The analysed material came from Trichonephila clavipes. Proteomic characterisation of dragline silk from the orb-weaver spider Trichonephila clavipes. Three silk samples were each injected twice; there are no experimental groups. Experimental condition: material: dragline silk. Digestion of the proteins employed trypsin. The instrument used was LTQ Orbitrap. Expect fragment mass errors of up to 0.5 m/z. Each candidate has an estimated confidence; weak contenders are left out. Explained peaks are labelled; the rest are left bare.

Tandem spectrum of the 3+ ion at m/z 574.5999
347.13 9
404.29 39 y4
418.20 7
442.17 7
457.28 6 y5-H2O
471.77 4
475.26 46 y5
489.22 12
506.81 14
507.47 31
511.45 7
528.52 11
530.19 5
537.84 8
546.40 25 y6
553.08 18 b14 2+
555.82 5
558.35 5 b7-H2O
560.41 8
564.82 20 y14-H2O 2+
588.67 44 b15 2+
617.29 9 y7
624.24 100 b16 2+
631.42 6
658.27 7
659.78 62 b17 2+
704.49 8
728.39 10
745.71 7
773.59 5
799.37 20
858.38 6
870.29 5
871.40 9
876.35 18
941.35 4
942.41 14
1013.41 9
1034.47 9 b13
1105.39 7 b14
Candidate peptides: {"GGYGGLAGGSDAAAAAADGGR": "90%"}
Modified residues: none; Chemical formula: C69H108N24O28; Theoretical neutral mass: 1720.7765 Da